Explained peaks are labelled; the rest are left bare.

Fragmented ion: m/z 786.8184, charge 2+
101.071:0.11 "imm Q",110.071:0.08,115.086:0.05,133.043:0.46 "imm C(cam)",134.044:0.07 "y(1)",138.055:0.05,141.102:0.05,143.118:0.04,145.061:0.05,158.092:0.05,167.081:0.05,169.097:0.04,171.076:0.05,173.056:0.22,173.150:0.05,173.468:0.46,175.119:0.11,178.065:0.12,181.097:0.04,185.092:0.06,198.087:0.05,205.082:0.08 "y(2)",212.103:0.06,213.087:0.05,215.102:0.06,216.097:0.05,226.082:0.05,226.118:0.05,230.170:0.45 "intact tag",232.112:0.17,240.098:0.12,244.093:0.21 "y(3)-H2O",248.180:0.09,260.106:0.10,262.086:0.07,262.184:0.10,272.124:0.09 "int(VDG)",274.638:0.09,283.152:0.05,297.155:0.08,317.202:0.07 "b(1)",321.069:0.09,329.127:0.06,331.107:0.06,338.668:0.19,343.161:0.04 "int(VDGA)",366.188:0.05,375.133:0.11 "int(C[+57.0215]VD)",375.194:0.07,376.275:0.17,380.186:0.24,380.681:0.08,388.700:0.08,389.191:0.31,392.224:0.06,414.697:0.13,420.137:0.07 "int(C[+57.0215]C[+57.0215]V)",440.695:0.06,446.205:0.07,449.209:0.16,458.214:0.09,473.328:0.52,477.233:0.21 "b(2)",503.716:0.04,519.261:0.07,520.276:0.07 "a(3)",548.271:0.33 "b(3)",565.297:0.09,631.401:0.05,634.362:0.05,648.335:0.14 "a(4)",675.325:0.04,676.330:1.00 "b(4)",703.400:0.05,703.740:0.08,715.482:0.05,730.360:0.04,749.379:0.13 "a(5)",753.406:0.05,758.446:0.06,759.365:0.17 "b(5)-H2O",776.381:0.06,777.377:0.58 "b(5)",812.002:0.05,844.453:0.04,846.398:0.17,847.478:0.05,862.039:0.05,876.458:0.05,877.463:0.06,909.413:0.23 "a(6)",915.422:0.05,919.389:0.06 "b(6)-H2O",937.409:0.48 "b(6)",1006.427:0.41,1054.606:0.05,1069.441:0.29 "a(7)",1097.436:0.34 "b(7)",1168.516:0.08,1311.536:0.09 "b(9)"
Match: [+229.1629]-SC[+57.0215]AQTC[+57.0215]C[+57.0215]VDGAD, probability 99%
Mods: a TMT 6/10/11-plex tag on the N-terminus, carbamidomethylation on C2, carbamidomethylation on C6 and carbamidomethylation on C7
Molecular formula: C56[13C]4H98N17[15N]O25S3
Intensity explained: 45%
Observed mass: 1571.622 Da
Peptide ends: one end was not made by the enzyme
Order not shown by the fragments: V8-D9

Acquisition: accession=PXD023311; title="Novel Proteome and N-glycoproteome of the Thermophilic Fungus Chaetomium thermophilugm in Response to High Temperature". Organism(s): Thermochaetoides thermophila. Sample conditions: strain: CGMCC 3.17990; material: mycelium; medium: CCM medium; time: 3 days growth; temperature: 30, 50 and 55 °C mixed in one TMT set; fraction: 1. Proteins were subjected to digestion with trypsin. Tandem mass spectra were obtained on Q Exactive Plus by means of HCD fragmentation.